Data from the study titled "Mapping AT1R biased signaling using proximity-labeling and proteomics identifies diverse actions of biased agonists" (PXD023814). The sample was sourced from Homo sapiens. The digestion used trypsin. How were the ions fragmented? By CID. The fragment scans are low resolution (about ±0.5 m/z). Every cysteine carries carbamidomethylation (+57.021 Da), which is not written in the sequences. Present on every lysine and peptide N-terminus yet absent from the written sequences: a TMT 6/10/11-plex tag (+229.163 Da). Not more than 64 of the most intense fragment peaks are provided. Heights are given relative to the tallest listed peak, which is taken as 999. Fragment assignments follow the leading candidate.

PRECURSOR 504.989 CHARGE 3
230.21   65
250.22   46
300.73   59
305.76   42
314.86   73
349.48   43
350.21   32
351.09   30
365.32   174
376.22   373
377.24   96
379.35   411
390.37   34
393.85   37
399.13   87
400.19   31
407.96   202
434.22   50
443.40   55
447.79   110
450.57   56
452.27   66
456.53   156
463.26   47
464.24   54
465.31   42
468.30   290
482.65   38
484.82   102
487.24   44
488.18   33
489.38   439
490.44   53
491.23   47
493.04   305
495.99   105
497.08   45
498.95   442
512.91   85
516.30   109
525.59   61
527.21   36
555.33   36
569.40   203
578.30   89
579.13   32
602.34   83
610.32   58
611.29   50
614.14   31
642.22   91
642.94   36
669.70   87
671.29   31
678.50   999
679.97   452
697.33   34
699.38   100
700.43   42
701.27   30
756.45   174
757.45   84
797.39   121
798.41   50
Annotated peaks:
y(4)++: 350.21
y(1): 376.22
y(1) iso1: 377.24
b(5)++: 407.96
y(6)++: 443.40
b(6)++: 456.53
y(2): 489.38
y(2) iso1: 490.44
b(7)++: 512.91
b(8)++: 569.40
y(3): 602.34
b(3)-H2O: 610.32
y(4): 699.38
y(4) iso1: 700.43
y(5): 756.45
Ranked matches:
1) LREEGPIIK: 99%
Modifications: only the fixed ones | Formula: C63[13C]8H123N15[15N]2O18 | Intensity explained: 28% | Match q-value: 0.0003 | Protein match: Rho guanine nucleotide exchange factor 11 (ARHGEF11, O15085) | Residues: 799-807 | Protein's organism: Homo sapiens | Observed mass: 1511.945 Da | Residues whose order the peaks leave open: L1-E3